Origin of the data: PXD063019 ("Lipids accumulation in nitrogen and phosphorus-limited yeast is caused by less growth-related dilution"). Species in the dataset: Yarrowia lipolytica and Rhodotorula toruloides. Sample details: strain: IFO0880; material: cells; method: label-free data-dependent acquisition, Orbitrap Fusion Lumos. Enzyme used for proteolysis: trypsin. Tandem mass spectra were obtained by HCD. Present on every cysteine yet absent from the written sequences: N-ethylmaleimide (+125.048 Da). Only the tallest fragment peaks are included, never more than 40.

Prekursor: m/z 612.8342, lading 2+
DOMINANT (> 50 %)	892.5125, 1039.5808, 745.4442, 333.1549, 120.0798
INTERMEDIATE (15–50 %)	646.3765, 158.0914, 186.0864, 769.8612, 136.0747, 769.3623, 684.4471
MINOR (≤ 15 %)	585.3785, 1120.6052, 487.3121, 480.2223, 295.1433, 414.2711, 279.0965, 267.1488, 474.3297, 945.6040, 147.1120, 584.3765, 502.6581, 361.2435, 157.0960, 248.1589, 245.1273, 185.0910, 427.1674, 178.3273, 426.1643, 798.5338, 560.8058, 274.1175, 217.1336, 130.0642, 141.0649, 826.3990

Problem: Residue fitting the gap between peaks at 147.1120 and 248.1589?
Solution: The step is 101.0469; threonine (T) has residue mass 101.0477 and matches it.

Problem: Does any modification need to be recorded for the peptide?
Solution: No, nothing to report.

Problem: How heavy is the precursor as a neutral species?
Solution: The value is 1223.654 Da, the product of (m/z − 1.00728) and 2.

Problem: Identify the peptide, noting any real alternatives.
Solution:
#1 NAFFVGDILTK (prob. 99%)

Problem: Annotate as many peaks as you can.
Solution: F immonium = 120.08 | y1 = 147.11 | internal VG = 157.10 | a2 = 158.09 | b2 = 186.09 | y2 = 248.16 | internal FF-CO = 267.15 | internal FF = 295.14 | b3 = 333.15 | y3 = 361.24 | y4 = 474.33 | b4 = 480.22 | y6 = 646.38 | y7 = 745.44 | y8 = 892.51 | y9 = 1039.58

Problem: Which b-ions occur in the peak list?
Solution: b2, b3 and b4.

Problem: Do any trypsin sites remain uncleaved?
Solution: Count: 0.

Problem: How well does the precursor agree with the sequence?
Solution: Using the theoretical m/z of 612.8348, one obtains an error of -1.0 ppm.

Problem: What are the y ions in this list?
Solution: y1, y2, y3, y4, y6, y7, y8 and y9.